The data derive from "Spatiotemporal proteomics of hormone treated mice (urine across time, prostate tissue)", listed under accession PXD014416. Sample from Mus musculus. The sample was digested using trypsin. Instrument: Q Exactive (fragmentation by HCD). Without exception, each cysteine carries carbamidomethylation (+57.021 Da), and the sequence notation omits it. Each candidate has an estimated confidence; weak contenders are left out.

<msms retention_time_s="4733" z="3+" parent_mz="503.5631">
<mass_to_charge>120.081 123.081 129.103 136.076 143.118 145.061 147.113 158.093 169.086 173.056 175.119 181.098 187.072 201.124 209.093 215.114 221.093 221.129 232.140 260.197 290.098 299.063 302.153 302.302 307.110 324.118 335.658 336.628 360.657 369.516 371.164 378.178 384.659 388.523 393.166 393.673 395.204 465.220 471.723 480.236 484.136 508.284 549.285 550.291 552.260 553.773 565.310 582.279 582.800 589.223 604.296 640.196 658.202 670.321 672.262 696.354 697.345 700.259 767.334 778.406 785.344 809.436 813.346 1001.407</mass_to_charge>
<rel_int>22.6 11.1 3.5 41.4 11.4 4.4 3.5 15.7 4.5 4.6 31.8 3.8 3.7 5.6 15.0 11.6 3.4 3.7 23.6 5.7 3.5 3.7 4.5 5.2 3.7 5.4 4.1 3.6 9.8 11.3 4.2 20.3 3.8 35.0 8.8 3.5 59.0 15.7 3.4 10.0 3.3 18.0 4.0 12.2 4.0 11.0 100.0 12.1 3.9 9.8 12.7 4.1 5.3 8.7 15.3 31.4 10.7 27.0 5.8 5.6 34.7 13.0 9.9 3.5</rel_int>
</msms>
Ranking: no peptide assigned
Neutral mass: 1507.667 Da